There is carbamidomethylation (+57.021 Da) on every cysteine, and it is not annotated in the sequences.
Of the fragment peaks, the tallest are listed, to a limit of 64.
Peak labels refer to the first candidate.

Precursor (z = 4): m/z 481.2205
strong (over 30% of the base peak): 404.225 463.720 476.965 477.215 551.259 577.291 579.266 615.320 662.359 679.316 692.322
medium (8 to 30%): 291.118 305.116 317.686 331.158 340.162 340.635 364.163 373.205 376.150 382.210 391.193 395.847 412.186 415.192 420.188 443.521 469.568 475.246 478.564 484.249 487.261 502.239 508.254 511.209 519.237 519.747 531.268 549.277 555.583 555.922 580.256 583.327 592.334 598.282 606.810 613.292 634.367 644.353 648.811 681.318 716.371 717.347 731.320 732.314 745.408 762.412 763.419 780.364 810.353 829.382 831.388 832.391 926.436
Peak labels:
m/z 463.72: y(8)++
m/z 579.27: y(16)+++
m/z 476.97: prec-NH3++++
m/z 692.32: y(6)
m/z 477.22: prec-NH3++++ isotope
m/z 577.29: y(5)
m/z 415.19: y(7)++
m/z 926.44: y(8)
m/z 478.56: y(13)+++
m/z 555.92: y(15)+++ isotope
m/z 648.81: y(12)++
m/z 555.58: y(15)+++
m/z 717.35: y(13)++
m/z 613.29: y(11)++
m/z 391.19: y(3)
m/z 829.38: y(7)
m/z 502.24: y(14)+++
m/z 364.16: internal EPH
m/z 519.24: y(9)-H2O++
Peptide call: WACAHAAVEPHDSVTDR (very strong, 99%)
Modifications: only the fixed ones; Chemical formula: C81H120N26O27S; Precursor mass error: -0.4 ppm; Share of listed intensity explained: 43%; Cleavages seen: 11 of 16; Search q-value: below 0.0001; Precursor neutral mass: 1920.853 Da
Probably mixed in: GHPIGSLTQM[Oxidation]GTAR (3+), giving y(4) 404.23, b(6) 549.28, y(5) 551.26, b(7) 662.36, y(6) 679.32, y(7) 780.36

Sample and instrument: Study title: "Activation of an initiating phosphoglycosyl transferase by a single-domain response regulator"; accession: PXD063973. Material from Myxococcus xanthus DK 1622 was analysed. Experimental condition: strain: DK1622 background; material: cells. For digestion, trypsin was used. Spectra were recorded on Orbitrap Exploris 480 using HCD fragmentation.